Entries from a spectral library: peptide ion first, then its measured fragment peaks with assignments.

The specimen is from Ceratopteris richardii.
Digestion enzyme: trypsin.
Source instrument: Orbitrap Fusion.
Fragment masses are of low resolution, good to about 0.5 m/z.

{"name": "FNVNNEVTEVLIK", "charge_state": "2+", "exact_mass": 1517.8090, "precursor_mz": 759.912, "mzs": [279.05,373.31,600.67,629.74,635.89,678.33,680.06,688.32,701.06,702.17,705.43,707.19,717.87,724.13,725.20,732.65,740.02,741.28,742.14,742.90,744.28,746.96,750.95,801.37,802.31,828.62,916.44,930.42,931.31,1045.39,1141.38,1146.34,1158.33,1159.38,1240.27,1241.35,1242.24,1257.40,1258.47,1372.46], "intensities": [0.15,0.09,0.09,0.18,0.08,0.15,0.09,0.08,0.12,0.28,0.07,0.07,0.10,0.29,0.07,0.08,0.09,0.41,1.00,0.35,0.08,0.09,0.42,0.26,0.11,0.08,0.11,0.10,0.14,0.09,0.08,0.08,0.42,0.22,0.30,0.17,0.12,0.21,0.12,0.08], "ann": ["","y3","","","","","","","b6-NH3","y6","","","b6","","","","","","","","","","precursor-H2O²⁺","y7","y7 iso1","","","y8","","","y10-NH3","b10","y10","y10 iso1","","","","y11","y11 iso1","b12"]}
Confidence in the match: 0.99

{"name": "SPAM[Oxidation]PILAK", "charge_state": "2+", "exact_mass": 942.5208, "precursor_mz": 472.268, "mzs": [185.02,218.02,219.12,238.17,256.14,331.28,339.28,380.12,380.72,396.84,403.13,428.70,429.63,435.10,439.35,440.38,441.30,445.71,451.44,453.46,454.11,454.78,460.17,462.49,463.32,487.32,502.16,541.39,542.33,543.42,613.17,624.44,688.32,689.43,716.34,726.35,759.38,760.42,797.42,798.38], "intensities": [0.11,0.07,0.06,0.08,0.08,0.14,0.10,0.12,0.08,0.07,0.34,0.68,0.07,0.06,0.07,0.65,0.09,0.07,0.06,0.11,0.07,0.28,0.14,0.20,0.58,0.07,0.08,1.00,0.15,0.08,0.07,0.06,0.32,0.11,0.10,0.09,0.53,0.28,0.15,0.10], "ann": ["b2","y2","","b3-H2O","b3","y3","","y7²⁺","","","b4","y8²⁺","","","","","","","","","","","","","precursor-H2O²⁺","","","y5","y5 iso1","","b6","","y6","y6 iso1","","b7","y7","y7 iso1","b8",""]}
Confidence in the match: 0.99

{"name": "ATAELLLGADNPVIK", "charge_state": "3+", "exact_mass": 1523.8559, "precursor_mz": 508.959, "mzs": [173.10,201.05,356.99,378.70,385.15,407.28,409.25,412.72,421.00,456.36,463.73,464.73,470.26,471.04,486.29,488.09,490.22,491.24,492.24,496.92,497.76,499.54,500.22,570.36,583.55,599.34,600.30,633.64,667.31,685.33,686.48,690.05,694.59,712.38,713.39,769.50,813.48,814.45,817.52,818.59], "intensities": [0.06,0.06,0.07,0.08,0.04,0.24,1.00,0.03,0.06,0.04,0.13,0.09,0.03,0.05,0.05,0.05,0.05,0.13,0.04,0.05,0.04,0.04,0.08,0.10,0.05,0.33,0.08,0.08,0.07,0.15,0.04,0.20,0.07,0.11,0.06,0.08,0.34,0.08,0.40,0.05], "ann": ["b2","","","y7²⁺","","y8²⁺","","","b9²⁺","y4","y9²⁺","","","","b5","","","","","","","","","y5","","b6","b6 iso1","","","y6","y6 iso1","b14²⁺","","b7","b7 iso1","b8","y8","y8 iso1","",""]}
Confidence in the match: 0.99